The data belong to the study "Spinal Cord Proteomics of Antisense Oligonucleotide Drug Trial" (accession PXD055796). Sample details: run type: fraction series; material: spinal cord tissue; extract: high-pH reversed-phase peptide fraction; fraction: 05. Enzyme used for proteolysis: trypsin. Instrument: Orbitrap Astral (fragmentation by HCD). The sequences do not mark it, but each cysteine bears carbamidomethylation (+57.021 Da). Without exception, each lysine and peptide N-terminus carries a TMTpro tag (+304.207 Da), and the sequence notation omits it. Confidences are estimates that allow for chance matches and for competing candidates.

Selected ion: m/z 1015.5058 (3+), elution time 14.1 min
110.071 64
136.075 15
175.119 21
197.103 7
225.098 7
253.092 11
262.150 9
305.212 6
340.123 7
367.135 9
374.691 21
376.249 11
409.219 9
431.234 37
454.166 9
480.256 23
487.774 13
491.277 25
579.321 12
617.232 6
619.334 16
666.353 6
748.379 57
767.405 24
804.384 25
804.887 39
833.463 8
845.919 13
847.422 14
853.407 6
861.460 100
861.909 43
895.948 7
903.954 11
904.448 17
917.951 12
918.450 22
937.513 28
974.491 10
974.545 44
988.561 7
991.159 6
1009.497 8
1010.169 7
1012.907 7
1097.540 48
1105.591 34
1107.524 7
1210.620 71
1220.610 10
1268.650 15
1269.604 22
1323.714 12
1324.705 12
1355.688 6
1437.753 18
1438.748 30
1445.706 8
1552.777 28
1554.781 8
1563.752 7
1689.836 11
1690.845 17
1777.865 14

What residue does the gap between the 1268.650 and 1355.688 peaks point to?
The two peaks differ by 87.038; this matches serine (S), residue mass 87.032.

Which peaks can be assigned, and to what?
175.119 (y1); 262.150 (y2); 409.219 (y3); 480.256 (y4); 579.321 (y5); 666.353 (y6); 767.405 (y7); 937.513 (y9); 1097.540 (y10); 1210.620 (y11); 1323.714 (y12); 1437.753 (y13); 1552.777 (y14); 1689.836 (y15); 376.249 (b1); 491.277 (b2); 619.334 (b3); 748.379 (b4); 861.460 (b5); 974.545 (b6); 1105.591 (b7); 1268.650 (b8); 1355.688 (b9); 804.384 (b11^2); 917.951 (b13^2); 974.491 (b14^2); 833.463 (a5); 1009.497 (precursor-H2O^3); 197.103 (int SH-CO); 225.098 (int SH); 253.092 (int HD); 340.123 (int SHD); 367.135 (int HDN); 454.166 (int SHDN); 110.071 (imm. H); 136.075 (imm. Y); 305.212 (intact tag); 804.887 (b11^2 M+1); 918.450 (b13^2 M+1); 1438.748 (y13 M+1); 1690.845 (y15 M+1)

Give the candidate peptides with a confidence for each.
- ADQELLMYSHDNIICGITSVAFSR: 0.99

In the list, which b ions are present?
b1, b2, b3, b4, b5, b6, b7, b8, b9, b11, b13 and b14.

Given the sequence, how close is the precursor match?
Theoretical m/z 1015.5095; mass error -3.7 ppm.